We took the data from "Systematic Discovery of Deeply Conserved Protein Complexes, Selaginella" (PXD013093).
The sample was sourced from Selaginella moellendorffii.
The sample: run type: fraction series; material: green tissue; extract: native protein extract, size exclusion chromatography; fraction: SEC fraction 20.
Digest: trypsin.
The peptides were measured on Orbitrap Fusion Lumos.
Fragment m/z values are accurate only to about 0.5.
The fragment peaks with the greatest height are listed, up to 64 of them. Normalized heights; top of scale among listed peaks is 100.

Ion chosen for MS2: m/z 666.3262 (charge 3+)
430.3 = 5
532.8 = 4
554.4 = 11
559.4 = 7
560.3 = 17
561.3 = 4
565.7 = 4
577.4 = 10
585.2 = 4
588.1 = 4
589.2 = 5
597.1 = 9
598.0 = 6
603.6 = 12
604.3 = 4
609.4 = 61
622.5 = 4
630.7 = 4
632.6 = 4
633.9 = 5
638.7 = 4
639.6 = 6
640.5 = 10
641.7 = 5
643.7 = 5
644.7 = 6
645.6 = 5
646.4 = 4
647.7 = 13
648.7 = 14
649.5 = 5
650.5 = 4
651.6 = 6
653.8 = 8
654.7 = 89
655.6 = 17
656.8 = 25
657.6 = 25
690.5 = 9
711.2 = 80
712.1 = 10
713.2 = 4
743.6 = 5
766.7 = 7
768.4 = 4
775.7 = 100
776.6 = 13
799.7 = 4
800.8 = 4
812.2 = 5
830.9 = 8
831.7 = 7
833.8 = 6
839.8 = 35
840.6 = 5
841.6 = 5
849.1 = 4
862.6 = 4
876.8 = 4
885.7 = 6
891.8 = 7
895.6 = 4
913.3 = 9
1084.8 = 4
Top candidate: GDFQELDQM[Oxidation]EAVKPFVK
ID confidence: 90%
Theoretical neutral mass: 1995.9612 Da | Share of listed intensity explained: 55% | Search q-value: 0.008 | Order taken from the database: Q8-K17
What each peak is: 560.3 is b5-NH3 or y14(3+), 577.4 is b5, 597.1 is y10(2+), 609.4 is y15(3+), 647.7 is y16(3+), 654.7 is y11(2+), 690.5 is b12(2+) or b6, 711.2 is y12(2+), 775.7 is y13(2+), 839.8 is y14(2+), 913.3 is y15(2+)